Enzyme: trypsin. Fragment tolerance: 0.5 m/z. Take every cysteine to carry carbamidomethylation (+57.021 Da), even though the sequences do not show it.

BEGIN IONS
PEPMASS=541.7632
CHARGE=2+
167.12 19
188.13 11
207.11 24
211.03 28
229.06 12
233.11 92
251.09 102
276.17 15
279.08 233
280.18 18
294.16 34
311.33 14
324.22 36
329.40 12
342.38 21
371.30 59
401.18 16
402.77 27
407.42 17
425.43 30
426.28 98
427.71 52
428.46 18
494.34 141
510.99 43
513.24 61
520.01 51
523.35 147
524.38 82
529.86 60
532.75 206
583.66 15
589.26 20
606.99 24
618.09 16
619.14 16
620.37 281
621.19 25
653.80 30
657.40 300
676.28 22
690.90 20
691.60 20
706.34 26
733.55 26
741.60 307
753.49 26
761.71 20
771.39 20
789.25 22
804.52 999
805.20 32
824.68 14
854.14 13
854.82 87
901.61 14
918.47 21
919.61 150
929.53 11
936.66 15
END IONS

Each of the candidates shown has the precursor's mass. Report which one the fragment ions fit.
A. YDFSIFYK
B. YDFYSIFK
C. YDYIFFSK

Select B (YDFYSIFK).

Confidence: confident
Annotation: 251.09 a2; 279.08 b2; 294.16 y2; 402.77 y6 2+; 426.28 b3; 494.34 y4; 532.75 p-H2O 2+; 657.40 y5; 676.28 b5; 789.25 b6; 804.52 y6; 918.47 b7-H2O; 919.61 y7